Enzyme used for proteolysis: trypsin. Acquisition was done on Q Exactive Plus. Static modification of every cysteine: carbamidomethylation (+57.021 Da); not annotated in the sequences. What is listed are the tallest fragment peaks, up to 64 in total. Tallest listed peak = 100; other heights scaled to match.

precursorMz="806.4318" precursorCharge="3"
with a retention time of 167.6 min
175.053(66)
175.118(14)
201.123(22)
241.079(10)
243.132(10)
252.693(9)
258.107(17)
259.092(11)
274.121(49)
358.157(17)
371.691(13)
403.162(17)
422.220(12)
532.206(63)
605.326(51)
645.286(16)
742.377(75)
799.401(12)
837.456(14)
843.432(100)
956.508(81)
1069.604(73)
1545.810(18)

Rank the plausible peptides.
(+43.01)-MVEEIVKYEALLLTHETSIR - fairly high

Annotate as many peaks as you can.
175.05 -> b_1 | 175.12 -> y_1 | 201.12 -> int(SI) | 241.08 -> int(EE-H2O) | 243.13 -> int(EI) | 259.09 -> int(EE) | 274.12 -> b_2 | 358.16 -> int(VEE) | 371.69 -> y_6 2+ | 403.16 -> b_3 | 422.22 -> y_7 2+ | 532.21 -> b_4 | 605.33 -> y_5 | 645.29 -> b_5 | 742.38 -> y_6 | 837.46 -> y_14 2+ | 843.43 -> y_7 | 956.51 -> y_8 | 1069.60 -> y_9 | 1545.81 -> y_13

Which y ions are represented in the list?
y1, y5, y6, y7, y8, y9, y13 and y14.

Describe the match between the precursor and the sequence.
The deviation from the calculated m/z of 806.4297 is +2.6 ppm.

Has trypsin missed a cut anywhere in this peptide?
1 altogether: after K7.

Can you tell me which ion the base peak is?
m/z 843.432 is due to y_7, that is, the last 7 residues (THETSIR), charge 1+.